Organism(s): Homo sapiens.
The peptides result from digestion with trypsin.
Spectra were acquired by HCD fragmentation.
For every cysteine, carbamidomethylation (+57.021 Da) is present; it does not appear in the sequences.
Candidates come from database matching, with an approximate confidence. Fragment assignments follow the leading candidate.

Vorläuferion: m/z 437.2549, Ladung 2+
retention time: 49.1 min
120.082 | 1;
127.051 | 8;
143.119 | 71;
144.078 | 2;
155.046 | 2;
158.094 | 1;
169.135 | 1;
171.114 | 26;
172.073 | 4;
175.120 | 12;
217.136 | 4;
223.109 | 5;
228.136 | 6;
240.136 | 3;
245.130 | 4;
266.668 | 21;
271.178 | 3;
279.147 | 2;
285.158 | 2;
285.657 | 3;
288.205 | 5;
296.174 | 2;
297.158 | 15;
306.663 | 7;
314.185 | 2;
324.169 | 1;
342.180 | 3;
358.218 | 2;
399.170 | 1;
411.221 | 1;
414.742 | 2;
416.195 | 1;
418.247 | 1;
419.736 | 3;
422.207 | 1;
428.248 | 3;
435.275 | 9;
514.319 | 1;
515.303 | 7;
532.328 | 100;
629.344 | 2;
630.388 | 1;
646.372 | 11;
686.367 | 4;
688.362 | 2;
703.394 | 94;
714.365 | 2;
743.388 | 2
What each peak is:
m/z 175.120: y(1)
m/z 288.205: y(2)
m/z 435.275: y(3)
m/z 532.328: y(4)
m/z 266.668: y(4)²⁺
m/z 646.372: y(5)
m/z 703.394: y(6)
m/z 171.114: b(2)
m/z 228.136: b(3)
m/z 342.180: b(4)
m/z 158.094: y(1)-NH3
m/z 271.178: y(2)-NH3
m/z 418.247: y(3)-NH3
m/z 514.319: y(4)-H2O
m/z 515.303: y(4)-NH3
m/z 629.344: y(5)-NH3
m/z 686.367: y(6)-NH3
m/z 324.169: b(4)-H2O
m/z 422.207: b(5)-NH3
m/z 143.119: a(2)
m/z 314.185: a(4)
m/z 428.248: parent-H2O²⁺
m/z 144.078: internal-GN-CO
m/z 172.073: internal-GN
m/z 217.136: internal-PF-CO
m/z 245.130: internal-PF
m/z 285.158: internal-LGN
m/z 358.218: internal-PFL
m/z 416.195: internal-GNPF
m/z 120.082: immonium F
Candidates: {"GLGNPFLR": "99%"}
Mods: none
Calculated mass: 872.4868 Da
Source protein: Tubby-related protein 2 (TULP2, O00295)
Stretches of unproven order: G1-L2